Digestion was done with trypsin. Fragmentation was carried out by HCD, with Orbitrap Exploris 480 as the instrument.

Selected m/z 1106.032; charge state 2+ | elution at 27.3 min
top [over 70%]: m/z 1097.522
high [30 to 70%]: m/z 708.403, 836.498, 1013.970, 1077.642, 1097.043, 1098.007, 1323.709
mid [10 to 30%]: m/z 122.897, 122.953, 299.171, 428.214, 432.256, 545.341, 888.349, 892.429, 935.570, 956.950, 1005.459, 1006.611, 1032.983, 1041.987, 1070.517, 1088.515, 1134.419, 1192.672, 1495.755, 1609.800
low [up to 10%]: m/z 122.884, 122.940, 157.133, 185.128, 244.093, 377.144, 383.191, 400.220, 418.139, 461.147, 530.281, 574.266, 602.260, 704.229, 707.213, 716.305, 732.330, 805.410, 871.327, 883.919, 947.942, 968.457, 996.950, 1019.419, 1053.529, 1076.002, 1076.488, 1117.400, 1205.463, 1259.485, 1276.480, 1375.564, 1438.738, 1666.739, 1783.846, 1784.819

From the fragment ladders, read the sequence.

Converting the precursor at m/z 1106.032 (2+) to neutral mass gives 2210.049 Da.

y series, read from the C-terminus, starting from water plus a proton (19.018):
y ion 432.256: +413.238 = a gap, left open
y ion 545.341: +113.085 = L/I
y ion 708.403: +163.062 = Y
y ion 836.498: +128.095 = K
y ion 935.570: +99.072 = V
y ion 1006.611: +71.041 = A
y ion 1077.642: +71.031 = A
y ion 1192.672: +115.030 = D
y ion 1323.709: +131.037 = M
y ion 1438.738: +115.029 = D
y ion 1495.755: +57.017 = G
y ion 1609.800: +114.045 = N
y ion 1783.846: +174.046 = a gap consistent with A + C, or S + S
From the last y ion up to MH+: 427.21 = a gap, left open

b ladder, read from the N-terminal end, beginning with a proton (1.007):
b2 185.128: +184.121 = a gap consistent with A + L/I
b3 299.171: +114.043 = N
b4 428.214: +129.043 = E
b ion 602.260: +174.046 = a gap consistent with A + C, or S + S
b ion 716.305: +114.045 = N
b ion 888.349: +172.044 = a gap consistent with D + G
b ion 1134.419: +246.070 = a gap consistent with D + M
b ion 1205.463: +71.044 = A
b ion 1375.564: +170.101 = a gap consistent with A + V, or G + L/I

That gives <gap 184.121>NE<gap 174.046>NGDMDAAVKYL<gap 413.238>; these steps do not settle the rest. L is written for L/I.

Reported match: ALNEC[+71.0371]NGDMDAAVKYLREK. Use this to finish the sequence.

184.121: AL, 184.121 by calculation
174.046: C[+71.0371], 174.046 by calculation
413.238: REK, 413.239 by calculation
Calculated mass 2210.046 Da; observed 2210.049 Da.

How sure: 0.90
Fragment matches: 157.133 a(2), 185.128 b(2), 244.093 internal-NE, 299.171 b(3), 400.220 a(4), 418.139 internal-NEC[+71.0371], 428.214 b(4), 432.256 y(3), 461.147 internal-C[+71.0371]NGD, 545.341 y(4), 574.266 a(5), 602.260 b(5), 708.403 y(5), 716.305 b(6), 805.410 y(14)++, 836.498 y(6), 871.327 b(8)-NH3, 883.919 y(15)-NH3++, 888.349 b(8), 892.429 y(15)++, 935.570 y(7), 947.942 y(16)-H2O++, 956.950 y(16)++, 968.457 b(17)++, 1005.459 y(17)-NH3++, 1006.611 y(8), 1013.970 y(17)++, 1032.983 b(18)++, 1070.517 y(18)++, 1077.642 y(9), 1097.522 parent-NH3++, 1117.400 b(10)-NH3, 1134.419 b(10), 1192.672 y(10), 1205.463 b(11), 1323.709 y(11), 1375.564 b(13), 1438.738 y(12), 1495.755 y(13), 1609.800 y(14), 1783.846 y(15)